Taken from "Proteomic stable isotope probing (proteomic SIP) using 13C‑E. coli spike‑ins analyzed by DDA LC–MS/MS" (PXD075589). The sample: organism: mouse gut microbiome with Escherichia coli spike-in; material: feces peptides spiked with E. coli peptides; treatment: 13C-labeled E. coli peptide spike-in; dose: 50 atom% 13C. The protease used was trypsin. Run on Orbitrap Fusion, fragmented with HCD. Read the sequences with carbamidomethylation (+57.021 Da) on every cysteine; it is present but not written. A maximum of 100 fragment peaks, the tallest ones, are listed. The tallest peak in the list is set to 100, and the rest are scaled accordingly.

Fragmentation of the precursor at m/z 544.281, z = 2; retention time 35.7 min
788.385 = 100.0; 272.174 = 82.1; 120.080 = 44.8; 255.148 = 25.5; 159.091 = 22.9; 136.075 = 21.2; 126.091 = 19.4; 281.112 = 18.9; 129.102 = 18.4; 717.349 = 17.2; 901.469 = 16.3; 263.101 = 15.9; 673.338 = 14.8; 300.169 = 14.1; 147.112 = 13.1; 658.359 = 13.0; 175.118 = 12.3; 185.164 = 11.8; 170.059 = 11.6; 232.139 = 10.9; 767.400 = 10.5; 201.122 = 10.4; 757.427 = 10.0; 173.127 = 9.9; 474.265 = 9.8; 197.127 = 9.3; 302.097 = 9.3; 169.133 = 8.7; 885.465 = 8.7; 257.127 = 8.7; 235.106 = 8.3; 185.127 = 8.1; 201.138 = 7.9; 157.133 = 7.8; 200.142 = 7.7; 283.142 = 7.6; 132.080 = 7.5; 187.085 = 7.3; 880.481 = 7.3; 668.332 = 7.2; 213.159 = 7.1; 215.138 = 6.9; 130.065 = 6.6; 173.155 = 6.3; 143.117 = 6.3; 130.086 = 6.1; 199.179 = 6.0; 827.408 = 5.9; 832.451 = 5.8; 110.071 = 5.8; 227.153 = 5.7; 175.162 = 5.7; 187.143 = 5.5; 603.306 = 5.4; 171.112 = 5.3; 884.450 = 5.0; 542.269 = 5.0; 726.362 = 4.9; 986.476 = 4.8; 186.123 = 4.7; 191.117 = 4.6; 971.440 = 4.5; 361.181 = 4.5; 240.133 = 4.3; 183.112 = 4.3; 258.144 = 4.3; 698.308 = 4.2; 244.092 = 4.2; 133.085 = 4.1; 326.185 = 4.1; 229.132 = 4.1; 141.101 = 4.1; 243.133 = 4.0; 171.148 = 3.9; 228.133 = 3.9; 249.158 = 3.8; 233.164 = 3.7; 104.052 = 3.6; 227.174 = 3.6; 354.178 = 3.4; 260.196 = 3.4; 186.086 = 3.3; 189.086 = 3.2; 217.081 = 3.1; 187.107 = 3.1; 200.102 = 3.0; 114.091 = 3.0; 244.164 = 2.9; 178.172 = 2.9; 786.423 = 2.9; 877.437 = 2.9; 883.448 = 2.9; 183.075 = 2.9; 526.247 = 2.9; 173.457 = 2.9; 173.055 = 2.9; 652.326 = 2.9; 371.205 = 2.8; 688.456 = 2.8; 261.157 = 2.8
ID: WIANELEGR
Conf.: 0.99
Could also be: none in contention
Elemental formula: C48H74N14O15 | Monoisotopic mass: 1086.5458 Da | Bond coverage: 8 of 8 | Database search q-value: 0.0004 | Neutral mass: 1086.547 Da
Identified fragments: 175.118 (y1) | 232.139 (y2) | 361.181 (y3) | 474.265 (y4) | 603.306 (y5) | 717.349 (y6) | 788.385 (y7) | 901.469 (y8) | 300.169 (b2) | 371.205 (b3) | 884.450 (y8-NH3) | 272.174 (a2) | 159.091 (immonium W)